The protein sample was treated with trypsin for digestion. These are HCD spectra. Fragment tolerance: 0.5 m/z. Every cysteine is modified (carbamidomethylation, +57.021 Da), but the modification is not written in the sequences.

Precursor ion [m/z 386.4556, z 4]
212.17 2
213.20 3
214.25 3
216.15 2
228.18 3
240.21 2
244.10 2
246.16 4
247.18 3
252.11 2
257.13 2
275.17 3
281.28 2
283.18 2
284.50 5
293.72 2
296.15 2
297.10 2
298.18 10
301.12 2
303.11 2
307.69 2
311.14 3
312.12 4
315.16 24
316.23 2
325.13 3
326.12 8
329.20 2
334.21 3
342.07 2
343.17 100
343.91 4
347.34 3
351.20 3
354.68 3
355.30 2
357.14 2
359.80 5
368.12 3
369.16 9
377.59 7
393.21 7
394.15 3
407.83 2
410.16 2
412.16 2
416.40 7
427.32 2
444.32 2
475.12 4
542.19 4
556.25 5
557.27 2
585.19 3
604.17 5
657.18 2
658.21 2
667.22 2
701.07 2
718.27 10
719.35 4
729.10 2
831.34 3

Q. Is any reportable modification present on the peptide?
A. No, none.

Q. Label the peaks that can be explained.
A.
- b6-H2O(2+), 298.18
- y2, 312.12
- y3, 475.12
- b5, 542.19
- y4, 604.17
- y5, 718.27
- y5 13C, 719.35
- y6, 831.34

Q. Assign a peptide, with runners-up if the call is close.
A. GKIQDAVLNEYHR (0.99)

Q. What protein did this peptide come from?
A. Putative septation protein SpoVG (spoVG, P28015), residues 70 to 82.

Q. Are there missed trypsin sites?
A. The enzyme failed to cut after K2, giving a count of 1.